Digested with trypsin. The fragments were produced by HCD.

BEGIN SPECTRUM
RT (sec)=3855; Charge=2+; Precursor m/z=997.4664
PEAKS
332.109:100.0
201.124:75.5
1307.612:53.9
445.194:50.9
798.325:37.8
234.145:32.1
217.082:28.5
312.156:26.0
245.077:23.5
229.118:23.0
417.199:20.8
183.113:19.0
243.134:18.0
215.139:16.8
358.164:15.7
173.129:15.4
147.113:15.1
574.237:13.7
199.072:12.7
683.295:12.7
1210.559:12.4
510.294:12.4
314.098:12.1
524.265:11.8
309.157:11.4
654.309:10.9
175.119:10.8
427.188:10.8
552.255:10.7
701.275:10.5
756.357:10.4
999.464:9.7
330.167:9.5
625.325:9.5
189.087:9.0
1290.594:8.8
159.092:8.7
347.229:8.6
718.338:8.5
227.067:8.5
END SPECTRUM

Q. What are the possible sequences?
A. ISEDIEPPNGWMDYLSK
P(correct): 0.99

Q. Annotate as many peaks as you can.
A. 147.113 = y1, 159.092 = immonium W, 173.129 = a2, 183.113 = b2-H2O, 189.087 = internal-SE-CO, 199.072 = internal-SE-H2O, 201.124 = b2, 215.139 = internal-IE-CO, 217.082 = internal-SE, 227.067 = internal-ED-H2O, 229.118 = internal-DI, 234.145 = y2, 243.134 = internal-IE, 245.077 = internal-ED, 309.157 = internal-PPN, 312.156 = b3-H2O, 314.098 = internal-SED-H2O, 330.167 = b3, 332.109 = internal-SED, 347.229 = y3, 358.164 = internal-EDI, 417.199 = a4, 427.188 = b4-H2O, 445.194 = b4, 510.294 = y4, 552.255 = internal-PPNGW, 625.325 = y5, 654.309 = y11 2+, 683.295 = internal-PPNGWM, 701.275 = internal-PNGWMD, 756.357 = y6, 999.464 = y8, 1210.559 = y10, 1290.594 = y11-NH3, 1307.612 = y11

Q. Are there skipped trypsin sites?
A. It has none.